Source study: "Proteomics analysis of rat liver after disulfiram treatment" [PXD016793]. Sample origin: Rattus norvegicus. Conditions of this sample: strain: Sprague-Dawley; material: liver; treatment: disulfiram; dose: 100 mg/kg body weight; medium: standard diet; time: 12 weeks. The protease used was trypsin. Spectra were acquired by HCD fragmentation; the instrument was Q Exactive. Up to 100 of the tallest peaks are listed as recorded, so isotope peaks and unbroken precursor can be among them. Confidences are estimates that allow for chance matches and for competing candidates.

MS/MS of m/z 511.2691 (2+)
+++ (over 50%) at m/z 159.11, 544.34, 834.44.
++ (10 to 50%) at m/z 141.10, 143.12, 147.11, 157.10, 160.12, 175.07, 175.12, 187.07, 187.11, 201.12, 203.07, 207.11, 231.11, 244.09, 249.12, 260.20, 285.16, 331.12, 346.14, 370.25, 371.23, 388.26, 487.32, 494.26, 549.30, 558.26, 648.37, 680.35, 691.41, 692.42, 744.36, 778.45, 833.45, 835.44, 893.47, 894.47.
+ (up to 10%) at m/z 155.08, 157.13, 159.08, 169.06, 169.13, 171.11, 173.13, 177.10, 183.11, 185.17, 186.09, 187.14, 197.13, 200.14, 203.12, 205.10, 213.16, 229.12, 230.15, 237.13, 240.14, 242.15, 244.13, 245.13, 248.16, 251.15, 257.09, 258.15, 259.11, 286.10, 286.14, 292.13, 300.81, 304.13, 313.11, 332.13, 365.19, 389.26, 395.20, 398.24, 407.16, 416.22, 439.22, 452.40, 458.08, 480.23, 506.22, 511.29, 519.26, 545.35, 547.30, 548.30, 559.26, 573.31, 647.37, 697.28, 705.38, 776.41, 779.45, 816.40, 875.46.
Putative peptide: GADSFGVQIK
Reliability: 99%
PTMs: none
Elemental formula: C45H72N12O15
Monoisotopic mass: 1020.5240 Da
Mass error: -0.4 ppm
Explained intensity: 35%
Bonds covered: 8 of 9
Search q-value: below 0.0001
Measured neutral mass: 1020.524 Da
Ion assignments: y1 147.11; b3 244.09; y2 260.20; int. GVQ 285.16; int. SFG 292.13; b4-H2O 313.11; b4 331.12; b4 isotope 332.13; y3-H2O 370.25; y3-NH3 371.23; y3 388.26; y3 isotope 389.26; int. GVQI 398.24; int. DSFG 407.16; y4 487.32; y5 544.34; y5 isotope 545.35; y6 691.41; y6 isotope 692.42; y7 778.45; y7 isotope 779.45; y8-H2O 875.46; y8 893.47; y8 isotope 894.47